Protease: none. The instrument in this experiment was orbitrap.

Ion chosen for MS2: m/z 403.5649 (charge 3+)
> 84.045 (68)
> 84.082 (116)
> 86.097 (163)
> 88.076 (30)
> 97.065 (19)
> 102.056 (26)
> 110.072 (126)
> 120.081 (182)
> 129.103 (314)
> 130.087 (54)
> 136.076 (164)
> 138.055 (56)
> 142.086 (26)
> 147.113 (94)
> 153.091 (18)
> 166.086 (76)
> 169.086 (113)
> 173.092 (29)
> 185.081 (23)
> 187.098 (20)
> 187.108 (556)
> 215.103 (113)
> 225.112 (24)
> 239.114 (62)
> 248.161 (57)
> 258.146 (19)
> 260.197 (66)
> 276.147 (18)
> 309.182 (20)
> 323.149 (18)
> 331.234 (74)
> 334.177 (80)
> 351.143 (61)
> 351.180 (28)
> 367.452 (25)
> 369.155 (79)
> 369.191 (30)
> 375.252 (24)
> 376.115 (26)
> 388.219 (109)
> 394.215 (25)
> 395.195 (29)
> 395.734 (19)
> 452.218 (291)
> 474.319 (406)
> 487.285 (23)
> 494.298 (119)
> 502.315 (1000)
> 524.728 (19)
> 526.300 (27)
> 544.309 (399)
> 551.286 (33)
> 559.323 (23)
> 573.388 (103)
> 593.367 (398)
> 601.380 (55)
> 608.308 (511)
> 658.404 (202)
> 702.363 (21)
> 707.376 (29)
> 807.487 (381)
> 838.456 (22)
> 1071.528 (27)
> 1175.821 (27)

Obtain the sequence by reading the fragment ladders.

Precursor record: m/z 403.5649 | charge 3+ | neutral mass 1207.673 Da.

The y series is read from the C-terminus and starts from water plus a proton (19.018):
y1 147.113: +128.095 = K
y2 248.161: +101.048 = T
y3 395.195: +147.034 = M(+15.99)
y4 452.218: +57.023 = G
y5 551.286: +99.068 = V
y6 608.308: +57.022 = G
y7 707.376: +99.068 = V
Gap between the last y ion and the whole peptide (MH+): 501.30 = an unassigned stretch

b-ion series, N-terminus onward, starting at 1.007 (a proton):
b? 502.315: +501.308 = an unassigned stretch
b? 601.380: +99.065 = V
b? 658.404: +57.024 = G

What the steps support is [501.308 Da]VGVGM[+15.9949]TK; they leave the rest open.

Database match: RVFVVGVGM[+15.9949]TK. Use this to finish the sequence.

The gap of 501.308 is RVFV, calculated 501.306.
Peptide mass: 1207.675 Da (calculated).

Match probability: 99%
Explained peaks:
- y1, 147.113
- y2, 248.161
- y3, 395.195
- y4, 452.218
- y5, 551.286
- y5²⁺, 276.147
- y6, 608.308
- y7, 707.376
- b4, 502.315
- b5, 601.380
- b6, 658.404
- y1-H2O, 129.103
- y1-NH3, 130.087
- y4-CH4SO, 388.219
- y5-CH4SO, 487.285
- y6-CH4SO, 544.309
- b2-NH3²⁺, 120.081
- a3, 375.252
- a4, 474.319
- a5, 573.388
- imm. K-NH3, 84.082